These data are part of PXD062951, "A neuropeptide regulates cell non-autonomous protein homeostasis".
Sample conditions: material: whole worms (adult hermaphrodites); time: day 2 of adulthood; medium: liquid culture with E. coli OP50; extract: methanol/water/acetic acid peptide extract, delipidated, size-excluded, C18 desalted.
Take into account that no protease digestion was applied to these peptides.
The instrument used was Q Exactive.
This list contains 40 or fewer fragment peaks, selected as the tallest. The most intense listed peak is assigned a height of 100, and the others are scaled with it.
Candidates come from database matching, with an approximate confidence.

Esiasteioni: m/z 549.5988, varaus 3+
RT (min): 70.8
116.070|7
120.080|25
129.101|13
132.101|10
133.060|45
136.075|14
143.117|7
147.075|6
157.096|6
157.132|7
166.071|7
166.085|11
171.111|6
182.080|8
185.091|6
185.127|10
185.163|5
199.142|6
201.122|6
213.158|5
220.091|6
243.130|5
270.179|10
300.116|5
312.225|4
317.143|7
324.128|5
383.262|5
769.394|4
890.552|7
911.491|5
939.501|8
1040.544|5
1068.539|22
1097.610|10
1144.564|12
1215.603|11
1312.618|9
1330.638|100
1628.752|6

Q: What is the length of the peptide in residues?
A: The peptide is 15 residues long.

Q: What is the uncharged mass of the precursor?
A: Mass (neutral) 1645.775 Da, computed as (m/z − 1.00728) × 3.

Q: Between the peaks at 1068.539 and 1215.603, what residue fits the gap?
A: Observed 147.064, residue mass 147.068, matched to phenylalanine (F).

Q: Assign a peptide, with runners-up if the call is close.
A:
  DAHKFGLGLEFDPSN (prob. 99%)

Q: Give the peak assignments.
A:
b(12): 1330.64
y(1): 133.06
imm(F): 120.08
b(10): 1068.54
b(11): 1215.60
b(12)-H2O: 1312.62
b(9): 939.50
y(3): 317.14
internal-GL-CO: 143.12
internal-GL: 171.11
y(2): 220.09
internal-PS: 185.09
internal-PS-CO: 157.10
internal-LE: 243.13
a(10): 1040.54
b(3): 324.13
y(3)-NH3: 300.12
b(7): 769.39

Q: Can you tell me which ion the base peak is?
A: That's b(12) at m/z 1330.638, in other words the first 12 residues (DAHKFGLGLEFD), charge 1+.